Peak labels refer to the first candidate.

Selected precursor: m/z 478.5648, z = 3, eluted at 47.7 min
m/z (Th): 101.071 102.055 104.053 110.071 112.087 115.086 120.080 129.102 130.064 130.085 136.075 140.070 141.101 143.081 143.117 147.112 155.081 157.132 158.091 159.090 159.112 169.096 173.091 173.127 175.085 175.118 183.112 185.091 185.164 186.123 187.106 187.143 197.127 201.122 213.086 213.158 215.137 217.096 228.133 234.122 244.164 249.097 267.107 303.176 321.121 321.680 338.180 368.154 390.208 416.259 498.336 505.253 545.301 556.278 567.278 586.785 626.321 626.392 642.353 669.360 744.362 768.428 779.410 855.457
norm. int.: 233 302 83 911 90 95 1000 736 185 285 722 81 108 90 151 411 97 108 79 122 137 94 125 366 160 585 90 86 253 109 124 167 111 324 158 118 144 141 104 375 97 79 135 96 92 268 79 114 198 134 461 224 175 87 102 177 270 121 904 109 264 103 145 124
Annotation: 175.118 [y1], 303.176 [y2], 416.259 [y3], 545.301 [y4], 642.353 [y5], 321.680 [y5 2+], 779.410 [y6], 390.208 [y6 2+], 505.253 [y8 2+], 586.785 [y9 2+], 158.091 [y1-NH3], 234.122 [a2], 249.097 [EH-H2O internal], 267.107 [EH internal], 368.154 [TEH internal], 101.071 [immonium Q], 102.055 [immonium E], 110.071 [immonium H], 112.087 [immonium R-NH3], 120.080 [immonium F], 136.075 [immonium Y]
Best candidate: NFYTEHPEIQR
How sure: almost certain
Formula: C64H92N18O20 | Monoisotopic mass: 1432.6735 Da | Mass error: -0.7 ppm | Share of listed intensity explained: 49% | Backbone bonds with an ion: 8 of 10 | Species: Sparus aurata | Neutral mass: 1432.673 Da

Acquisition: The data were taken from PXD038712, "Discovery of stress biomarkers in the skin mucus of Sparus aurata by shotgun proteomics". The sample is from Sparus aurata. Digestion enzyme: trypsin. The measurements were made on Q Exactive.